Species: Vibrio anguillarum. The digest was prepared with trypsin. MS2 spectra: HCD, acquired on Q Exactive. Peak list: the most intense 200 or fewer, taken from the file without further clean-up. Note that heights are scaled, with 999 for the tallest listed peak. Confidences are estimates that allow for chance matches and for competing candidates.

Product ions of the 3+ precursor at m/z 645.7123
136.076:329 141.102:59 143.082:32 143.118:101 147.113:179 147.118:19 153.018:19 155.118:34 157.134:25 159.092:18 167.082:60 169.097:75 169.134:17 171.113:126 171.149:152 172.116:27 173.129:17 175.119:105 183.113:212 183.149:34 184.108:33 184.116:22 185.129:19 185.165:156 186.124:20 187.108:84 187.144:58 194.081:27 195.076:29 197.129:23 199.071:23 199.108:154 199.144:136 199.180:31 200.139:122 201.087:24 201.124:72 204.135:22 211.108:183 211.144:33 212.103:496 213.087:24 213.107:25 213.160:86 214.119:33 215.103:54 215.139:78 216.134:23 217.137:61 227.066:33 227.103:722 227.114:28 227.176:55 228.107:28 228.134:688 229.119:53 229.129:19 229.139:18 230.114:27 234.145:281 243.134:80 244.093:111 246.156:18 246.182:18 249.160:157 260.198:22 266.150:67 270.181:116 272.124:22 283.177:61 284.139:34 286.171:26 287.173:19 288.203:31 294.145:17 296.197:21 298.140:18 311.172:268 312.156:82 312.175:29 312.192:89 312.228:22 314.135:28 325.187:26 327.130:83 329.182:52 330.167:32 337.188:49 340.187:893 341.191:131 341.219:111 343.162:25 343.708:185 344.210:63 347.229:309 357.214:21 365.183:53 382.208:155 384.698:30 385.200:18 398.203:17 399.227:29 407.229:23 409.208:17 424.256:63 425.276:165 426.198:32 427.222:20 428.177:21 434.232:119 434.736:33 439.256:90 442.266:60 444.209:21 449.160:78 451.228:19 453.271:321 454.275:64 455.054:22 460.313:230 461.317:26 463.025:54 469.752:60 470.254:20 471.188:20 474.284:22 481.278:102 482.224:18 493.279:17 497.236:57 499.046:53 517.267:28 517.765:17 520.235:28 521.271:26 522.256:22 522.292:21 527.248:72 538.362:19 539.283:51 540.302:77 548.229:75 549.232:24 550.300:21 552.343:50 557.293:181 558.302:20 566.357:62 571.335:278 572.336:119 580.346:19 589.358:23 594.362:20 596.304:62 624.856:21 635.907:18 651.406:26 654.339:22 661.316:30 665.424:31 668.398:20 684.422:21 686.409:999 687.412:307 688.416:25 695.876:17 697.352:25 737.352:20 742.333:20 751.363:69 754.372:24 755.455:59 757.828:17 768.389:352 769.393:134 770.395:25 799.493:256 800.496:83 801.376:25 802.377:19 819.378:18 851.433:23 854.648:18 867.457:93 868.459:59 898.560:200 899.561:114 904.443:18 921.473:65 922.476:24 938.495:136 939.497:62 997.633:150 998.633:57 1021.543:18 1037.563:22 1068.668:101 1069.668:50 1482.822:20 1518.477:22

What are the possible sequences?
LNLTDPNVAVVLPEIISK
Assignment confidence: high

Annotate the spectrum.
143.118 is internal VA-CO; 147.113 is y1; 171.113 is internal VA; 171.149 is internal VV-CO; 172.116 is internal VA 13C; 173.129 is internal IS-CO; 183.113 is internal IS-H2O; 183.149 is internal LP-CO; 184.108 is internal PN-CO; 184.116 is internal IS-H2O 13C; 185.165 is internal VL-CO; 186.124 is internal NV-CO; 187.144 is internal LT-CO; 197.129 is internal LT-H2O; 199.108 is internal PE-CO; 199.144 is internal VV; 199.180 is internal II-CO; 200.139 is a2; 201.124 is internal IS; 211.108 is b2-NH3; 211.144 is internal LP; 212.103 is internal PN; 213.087 is internal DP; 213.107 is internal PN 13C; 213.160 is internal VL; 214.119 is internal NV; 215.139 is internal LT; 216.134 is y2-H2O; 227.103 is internal PE; 227.176 is internal II; 228.107 is internal PE 13C; 228.134 is b2; 229.139 is b2 13C; 234.145 is y2; 243.134 is internal EI; 270.181 is internal VAV; 311.172 is internal PNV; 312.156 is internal LTD-H2O; 312.175 is internal PNV 13C; 312.228 is internal VVL; 314.135 is internal TDP; 327.130 is internal DPN; 329.182 is internal NLT; 330.167 is internal LTD; 340.187 is internal LPE; 341.191 is internal LPE 13C; 341.219 is b3; 343.708 is y6^2; 344.210 is y6^2 13C; 347.229 is y3; 382.208 is internal PNVA; 424.256 is b4-H2O; 426.198 is internal DPNV; 427.222 is internal LTDP; 428.177 is internal TDPN; 439.256 is internal VLPE; 442.266 is b4; 444.209 is internal NLTD; 453.271 is internal LPEI; 454.275 is internal LPEI 13C; 460.313 is y4; 461.317 is y4 13C; 481.278 is internal PNVAV; 539.283 is b5-H2O; 540.302 is internal PEIIS; 557.293 is b5; 580.346 is internal PNVAVV; 589.358 is y5; 654.339 is b6; 668.398 is y6-H2O; 686.409 is y6; 687.412 is y6 13C; 688.416 is y6 13C2; 751.363 is b7-NH3; 768.389 is b7; 769.393 is b7 13C; 770.395 is b7 13C2; 799.493 is y7; 800.496 is y7 13C; 867.457 is b8; 868.459 is b8 13C; 898.560 is y8; 899.561 is y8 13C; 921.473 is b9-NH3; 922.476 is b9-NH3 13C; 938.495 is b9; 939.497 is b9 13C; 997.633 is y9; 998.633 is y9 13C; 1037.563 is b10; 1068.668 is y10; 1069.668 is y10 13C

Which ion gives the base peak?
Assignment for m/z 686.409: y6, i.e. the last 6 residues (PEIISK), charge 1+.